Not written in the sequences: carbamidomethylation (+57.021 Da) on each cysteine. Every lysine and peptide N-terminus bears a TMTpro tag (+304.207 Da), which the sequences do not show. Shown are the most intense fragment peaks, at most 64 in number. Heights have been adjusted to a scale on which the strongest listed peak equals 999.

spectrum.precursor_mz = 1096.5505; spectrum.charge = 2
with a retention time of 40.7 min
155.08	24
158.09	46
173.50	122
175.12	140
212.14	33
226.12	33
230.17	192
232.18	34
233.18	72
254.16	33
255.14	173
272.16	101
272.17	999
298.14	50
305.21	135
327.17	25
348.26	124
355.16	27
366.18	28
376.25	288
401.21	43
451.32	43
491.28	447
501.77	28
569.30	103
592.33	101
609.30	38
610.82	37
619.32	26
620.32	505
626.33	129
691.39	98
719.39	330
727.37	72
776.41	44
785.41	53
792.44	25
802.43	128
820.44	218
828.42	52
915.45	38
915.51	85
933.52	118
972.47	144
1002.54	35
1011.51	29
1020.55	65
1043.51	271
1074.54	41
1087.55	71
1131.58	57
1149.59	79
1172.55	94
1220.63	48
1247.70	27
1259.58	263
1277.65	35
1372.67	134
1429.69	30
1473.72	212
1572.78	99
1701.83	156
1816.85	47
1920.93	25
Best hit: ADEVTLSEAGSTTGPAEPR - 0.99
Chemical formula: C85[13C]7H151N23[15N]2O36; Theoretical neutral mass: 2191.0929 Da; Precursor error: -2.9 ppm; Explained intensity: 87%
Annotated peaks:
  272.17 y2+
  620.32 b3+
  491.28 b2+
  719.39 b4+
  376.25 b1+
  1043.51 y11+
  1259.58 y13+
  820.44 b5+
  1473.72 y15+
  255.14 y2-NH3+
  1701.83 y17+
  972.47 y10+
  175.12 y1+
  305.21 intact tag
  1372.67 y14+
  626.33 y6+
  802.43 b5-H2O+
  348.26 a1+
  933.52 b6+
  569.30 y5+
  592.33 a3+
  1572.78 y16+
  691.39 a4+
  1172.55 y12+
  915.51 b6-H2O+
  1149.59 b8+
  727.37 y7+
  1087.55 prec-H2O++
  1020.55 b7+
  1131.58 b8-H2O+
  828.42 y8+
  298.14 internal PAE
  1220.63 b9+
  1816.85 y18+
  158.09 y1-NH3+
  401.21 y3+
  915.45 y9+
  609.30 y6-NH3+
  1002.54 b7-H2O+
  1277.65 b10+
  254.16 y2-H2O+
  226.12 internal GPA
  355.16 internal GPAE
  327.17 internal TGPA
  792.44 a5+
  1920.93 b17+
  155.08 internal GP

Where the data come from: The sample was taken from Rattus norvegicus. Conditions of this sample: material: whole brain. Proteins were cut into peptides with trypsin. Spectra from Orbitrap Fusion, fragmentation method HCD.